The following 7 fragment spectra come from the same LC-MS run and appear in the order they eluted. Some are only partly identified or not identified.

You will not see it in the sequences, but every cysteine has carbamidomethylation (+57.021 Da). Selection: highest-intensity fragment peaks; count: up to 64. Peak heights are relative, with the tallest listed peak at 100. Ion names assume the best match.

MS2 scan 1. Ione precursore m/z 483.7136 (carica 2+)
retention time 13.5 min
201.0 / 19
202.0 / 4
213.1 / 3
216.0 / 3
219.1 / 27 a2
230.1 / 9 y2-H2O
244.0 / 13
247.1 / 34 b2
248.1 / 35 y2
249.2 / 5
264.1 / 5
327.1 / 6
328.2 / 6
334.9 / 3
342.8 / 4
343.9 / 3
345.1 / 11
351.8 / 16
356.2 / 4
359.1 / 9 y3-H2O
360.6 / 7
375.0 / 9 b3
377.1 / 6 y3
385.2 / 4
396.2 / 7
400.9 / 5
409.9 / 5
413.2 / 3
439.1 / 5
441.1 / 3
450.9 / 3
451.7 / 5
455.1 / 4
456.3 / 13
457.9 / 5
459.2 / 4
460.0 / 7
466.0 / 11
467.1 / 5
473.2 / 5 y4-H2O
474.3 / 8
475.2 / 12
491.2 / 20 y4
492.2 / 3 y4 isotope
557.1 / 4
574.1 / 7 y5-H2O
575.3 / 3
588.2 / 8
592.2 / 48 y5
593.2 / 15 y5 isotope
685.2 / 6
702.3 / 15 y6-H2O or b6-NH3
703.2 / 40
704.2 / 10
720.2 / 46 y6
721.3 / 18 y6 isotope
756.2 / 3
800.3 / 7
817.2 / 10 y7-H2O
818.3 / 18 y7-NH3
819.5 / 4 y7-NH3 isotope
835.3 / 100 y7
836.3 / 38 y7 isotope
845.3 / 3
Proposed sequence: MDQTNETK
Reliability: secure, 99%
Theoretical neutral mass: 965.4124 Da; Cleavages seen: 6 of 7; Protein: Transcriptional regulatory protein ResD (resD, P35163)

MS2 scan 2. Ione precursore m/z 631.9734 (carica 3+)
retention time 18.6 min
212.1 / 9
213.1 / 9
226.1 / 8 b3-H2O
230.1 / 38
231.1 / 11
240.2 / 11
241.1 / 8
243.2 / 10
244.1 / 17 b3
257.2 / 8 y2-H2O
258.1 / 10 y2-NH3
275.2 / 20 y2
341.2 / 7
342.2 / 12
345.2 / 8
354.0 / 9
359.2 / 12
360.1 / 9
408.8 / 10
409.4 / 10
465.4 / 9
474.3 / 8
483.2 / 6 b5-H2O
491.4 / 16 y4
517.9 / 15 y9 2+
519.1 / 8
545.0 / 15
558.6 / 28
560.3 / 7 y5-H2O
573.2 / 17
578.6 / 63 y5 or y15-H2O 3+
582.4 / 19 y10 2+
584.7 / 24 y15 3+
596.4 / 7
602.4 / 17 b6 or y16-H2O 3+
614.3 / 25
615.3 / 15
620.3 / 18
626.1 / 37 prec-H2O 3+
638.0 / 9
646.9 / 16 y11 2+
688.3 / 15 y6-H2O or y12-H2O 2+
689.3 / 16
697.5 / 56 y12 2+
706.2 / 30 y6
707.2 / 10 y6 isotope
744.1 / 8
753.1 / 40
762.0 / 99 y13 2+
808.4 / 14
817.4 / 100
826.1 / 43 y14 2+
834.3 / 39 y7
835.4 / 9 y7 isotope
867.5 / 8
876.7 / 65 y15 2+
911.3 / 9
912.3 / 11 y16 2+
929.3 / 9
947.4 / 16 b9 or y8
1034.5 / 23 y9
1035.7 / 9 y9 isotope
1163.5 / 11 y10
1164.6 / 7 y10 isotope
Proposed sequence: AATQETEESIQQSSEKK
Reliability: secure, 99%
Theoretical neutral mass: 1892.8963 Da; Cleavages seen: 12 of 16; Protein: Stage II sporulation protein Q (spoIIQ, P71044)

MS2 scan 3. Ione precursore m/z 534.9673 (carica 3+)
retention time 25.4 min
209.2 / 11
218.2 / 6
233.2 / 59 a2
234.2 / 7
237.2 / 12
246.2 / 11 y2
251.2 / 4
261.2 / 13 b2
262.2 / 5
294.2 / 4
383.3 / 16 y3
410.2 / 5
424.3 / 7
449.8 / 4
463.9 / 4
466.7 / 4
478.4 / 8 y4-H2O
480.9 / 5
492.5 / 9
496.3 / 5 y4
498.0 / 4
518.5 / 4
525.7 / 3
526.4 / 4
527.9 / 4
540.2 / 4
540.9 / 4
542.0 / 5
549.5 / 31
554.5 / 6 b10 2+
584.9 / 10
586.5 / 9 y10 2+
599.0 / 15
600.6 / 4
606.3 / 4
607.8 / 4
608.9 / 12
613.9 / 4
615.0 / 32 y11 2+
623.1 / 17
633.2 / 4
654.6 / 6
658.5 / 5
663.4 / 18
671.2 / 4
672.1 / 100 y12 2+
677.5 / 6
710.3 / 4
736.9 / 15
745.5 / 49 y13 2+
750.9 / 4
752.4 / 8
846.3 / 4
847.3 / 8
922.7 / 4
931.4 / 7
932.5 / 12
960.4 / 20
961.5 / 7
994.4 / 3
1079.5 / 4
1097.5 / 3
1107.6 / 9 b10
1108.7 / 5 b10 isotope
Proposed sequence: LFNGPVRGEHLHVK
Reliability: uncertain, 50%
Other contenders: LFNGPVRGEHIHVK (uncertain, 50%)
Leucine and isoleucine cannot be told apart here.

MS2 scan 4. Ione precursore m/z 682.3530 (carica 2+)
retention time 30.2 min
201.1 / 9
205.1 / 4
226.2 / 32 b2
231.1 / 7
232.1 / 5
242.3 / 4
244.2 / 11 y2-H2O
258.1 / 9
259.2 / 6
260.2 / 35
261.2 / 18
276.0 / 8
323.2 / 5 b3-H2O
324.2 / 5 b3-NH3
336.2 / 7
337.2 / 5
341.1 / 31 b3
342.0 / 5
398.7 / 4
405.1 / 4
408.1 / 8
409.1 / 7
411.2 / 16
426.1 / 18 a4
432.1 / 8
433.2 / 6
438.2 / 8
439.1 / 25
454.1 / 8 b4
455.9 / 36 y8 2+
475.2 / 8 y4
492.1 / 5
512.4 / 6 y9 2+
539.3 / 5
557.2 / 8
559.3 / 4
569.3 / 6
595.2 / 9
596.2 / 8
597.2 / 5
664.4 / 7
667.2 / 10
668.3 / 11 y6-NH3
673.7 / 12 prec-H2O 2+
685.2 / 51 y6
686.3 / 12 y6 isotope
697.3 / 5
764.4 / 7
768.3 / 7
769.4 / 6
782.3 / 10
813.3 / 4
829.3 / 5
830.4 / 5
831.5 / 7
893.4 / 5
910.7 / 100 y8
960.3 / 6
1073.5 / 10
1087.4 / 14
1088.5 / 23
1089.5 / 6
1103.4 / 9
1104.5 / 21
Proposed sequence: (pyro)-QNDIPQPIRGDK
Reliability: secure, 99%
Theoretical neutral mass: 1362.6892 Da; Cleavages seen: 5 of 11; Protein: Oxalate decarboxylase OxdC (oxdC, O34714)

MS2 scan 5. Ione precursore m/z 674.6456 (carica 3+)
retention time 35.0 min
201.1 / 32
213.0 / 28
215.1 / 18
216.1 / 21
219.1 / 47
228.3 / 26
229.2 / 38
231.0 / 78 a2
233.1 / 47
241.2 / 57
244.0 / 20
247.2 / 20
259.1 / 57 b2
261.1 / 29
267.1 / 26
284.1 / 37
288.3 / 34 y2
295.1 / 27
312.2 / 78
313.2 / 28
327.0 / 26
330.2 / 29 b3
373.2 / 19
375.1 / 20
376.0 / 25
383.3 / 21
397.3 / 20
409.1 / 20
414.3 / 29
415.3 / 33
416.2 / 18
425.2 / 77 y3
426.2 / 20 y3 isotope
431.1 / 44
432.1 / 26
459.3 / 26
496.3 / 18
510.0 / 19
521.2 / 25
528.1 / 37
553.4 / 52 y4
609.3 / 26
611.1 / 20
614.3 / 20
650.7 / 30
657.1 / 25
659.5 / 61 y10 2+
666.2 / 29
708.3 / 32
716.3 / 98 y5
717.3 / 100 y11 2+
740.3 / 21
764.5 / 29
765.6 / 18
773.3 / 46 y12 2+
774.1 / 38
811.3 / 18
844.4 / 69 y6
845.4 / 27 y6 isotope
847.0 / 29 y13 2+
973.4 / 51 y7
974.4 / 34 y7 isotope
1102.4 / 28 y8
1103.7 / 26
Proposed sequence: EEAFLDTNEEQYQHLR
Reliability: secure, 99%
Theoretical neutral mass: 2020.9126 Da; Cleavages seen: 12 of 15; Protein: Uncharacterized protein YunG (yunG, O32136)

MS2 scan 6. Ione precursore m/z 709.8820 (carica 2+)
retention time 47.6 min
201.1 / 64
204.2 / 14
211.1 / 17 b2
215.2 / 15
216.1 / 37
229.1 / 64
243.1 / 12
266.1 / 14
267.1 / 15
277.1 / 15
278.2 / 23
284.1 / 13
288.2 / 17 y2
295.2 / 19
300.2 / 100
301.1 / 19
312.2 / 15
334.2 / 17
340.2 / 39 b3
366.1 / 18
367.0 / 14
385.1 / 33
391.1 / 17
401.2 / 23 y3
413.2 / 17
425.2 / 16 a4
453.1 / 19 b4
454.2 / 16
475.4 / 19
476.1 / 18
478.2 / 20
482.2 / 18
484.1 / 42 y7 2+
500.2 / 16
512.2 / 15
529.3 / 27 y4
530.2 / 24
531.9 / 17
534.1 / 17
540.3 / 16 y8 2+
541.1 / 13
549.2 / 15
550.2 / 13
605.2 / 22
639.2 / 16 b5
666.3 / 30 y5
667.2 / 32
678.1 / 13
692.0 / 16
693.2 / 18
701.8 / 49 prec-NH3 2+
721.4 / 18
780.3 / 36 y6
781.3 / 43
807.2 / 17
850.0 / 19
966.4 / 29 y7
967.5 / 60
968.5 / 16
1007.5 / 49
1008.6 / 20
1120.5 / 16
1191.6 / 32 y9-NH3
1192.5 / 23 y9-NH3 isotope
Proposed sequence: (pyro)-QVEIWNHQLIR
Reliability: secure, 99%
Theoretical neutral mass: 1417.7466 Da; Cleavages seen: 8 of 10; Protein: Nitric oxide synthase oxygenase (nos, O34453)

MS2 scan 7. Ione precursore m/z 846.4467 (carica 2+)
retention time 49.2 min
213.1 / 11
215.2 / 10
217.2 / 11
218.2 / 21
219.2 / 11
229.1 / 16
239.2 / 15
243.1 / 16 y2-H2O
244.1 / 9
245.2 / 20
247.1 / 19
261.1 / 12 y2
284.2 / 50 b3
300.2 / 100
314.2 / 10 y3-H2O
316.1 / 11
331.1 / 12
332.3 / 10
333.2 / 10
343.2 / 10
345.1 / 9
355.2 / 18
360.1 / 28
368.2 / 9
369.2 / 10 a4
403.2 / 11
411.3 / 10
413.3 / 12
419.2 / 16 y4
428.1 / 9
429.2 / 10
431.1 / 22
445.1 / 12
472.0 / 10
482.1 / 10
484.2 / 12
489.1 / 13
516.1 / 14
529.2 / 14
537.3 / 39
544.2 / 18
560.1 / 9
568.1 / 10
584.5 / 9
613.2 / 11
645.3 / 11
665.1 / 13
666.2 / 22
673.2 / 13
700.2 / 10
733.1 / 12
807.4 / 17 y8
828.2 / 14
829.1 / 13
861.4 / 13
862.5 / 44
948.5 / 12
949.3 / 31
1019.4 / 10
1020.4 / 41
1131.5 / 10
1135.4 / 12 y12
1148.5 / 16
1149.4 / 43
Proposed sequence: GILICGTGIGMSISANK
Reliability: probable, 90%
Theoretical neutral mass: 1690.8746 Da; Cleavages seen: 5 of 16; Protein: Putative sugar phosphate isomerase YwlF (ywlF, P39156)

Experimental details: Sample species: Bacillus subtilis subsp. subtilis NCIB 3610 = ATCC 6051 = DSM 10. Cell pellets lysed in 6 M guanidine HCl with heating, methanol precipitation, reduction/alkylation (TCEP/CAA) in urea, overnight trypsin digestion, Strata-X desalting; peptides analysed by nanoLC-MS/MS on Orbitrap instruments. Experimental condition: strain: NCIB 3610; material: pellicle biofilm cells; time: 32 h. Enzyme: trypsin. The experiment used HCD for fragmentation. The fragment scans are low resolution (about ±0.5 m/z).